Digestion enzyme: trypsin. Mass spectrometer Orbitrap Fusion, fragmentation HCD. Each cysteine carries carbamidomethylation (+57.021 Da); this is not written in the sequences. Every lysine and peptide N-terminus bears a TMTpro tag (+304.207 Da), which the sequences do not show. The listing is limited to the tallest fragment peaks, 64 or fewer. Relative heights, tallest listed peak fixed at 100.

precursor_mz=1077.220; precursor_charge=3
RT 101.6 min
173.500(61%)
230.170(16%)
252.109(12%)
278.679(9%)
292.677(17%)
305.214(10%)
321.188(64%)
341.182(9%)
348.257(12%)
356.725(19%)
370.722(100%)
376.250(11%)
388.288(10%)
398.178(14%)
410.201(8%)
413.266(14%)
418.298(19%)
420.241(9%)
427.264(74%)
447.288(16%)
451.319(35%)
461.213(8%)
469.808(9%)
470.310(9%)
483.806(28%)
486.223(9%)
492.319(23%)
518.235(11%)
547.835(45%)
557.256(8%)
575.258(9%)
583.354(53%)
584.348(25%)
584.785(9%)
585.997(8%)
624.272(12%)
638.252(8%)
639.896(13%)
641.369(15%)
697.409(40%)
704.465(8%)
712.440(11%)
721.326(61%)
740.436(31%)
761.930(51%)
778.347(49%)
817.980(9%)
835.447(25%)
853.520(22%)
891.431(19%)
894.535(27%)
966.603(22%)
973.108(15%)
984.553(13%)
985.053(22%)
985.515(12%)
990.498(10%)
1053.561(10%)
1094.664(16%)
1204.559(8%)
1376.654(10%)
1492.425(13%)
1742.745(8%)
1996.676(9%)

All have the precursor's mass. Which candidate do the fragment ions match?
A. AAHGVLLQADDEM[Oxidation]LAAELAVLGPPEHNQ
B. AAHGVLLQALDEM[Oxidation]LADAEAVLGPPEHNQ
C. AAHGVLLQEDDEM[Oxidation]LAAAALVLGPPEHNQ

Answer: B, AAHGVLLQALDEM[Oxidation]LADAEAVLGPPEHNQ. b and y ion matches: 21 for A, 26 for B and 20 for C.

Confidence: secure, 99%
Fragment assignments: 370.722 -> b5++, 427.264 -> b6++, 321.188 -> b4++, 721.326 -> y6+, 583.354 -> b9++, 761.930 -> b12++, 778.347 -> y7+, 547.835 -> b8++, 697.409 -> b11++, 740.436 -> b5+, 483.806 -> b7++, 584.348 -> b3+, 835.447 -> b13++, 966.603 -> b7+, 853.520 -> b6+, 891.431 -> y8+, 292.677 -> b3++, 447.288 -> b2+, 1094.664 -> b8+, 641.369 -> b4+, 398.178 -> y3+, 639.896 -> b10++, 348.257 -> a1+, 252.109 -> int(HN), 624.272 -> y5+, 376.250 -> b1+, 712.440 -> a5+, 990.498 -> y9+, 1376.654 -> y13+, 305.214 -> whole tag, 575.258 -> int(PPEHN), 461.213 -> int(PPEH)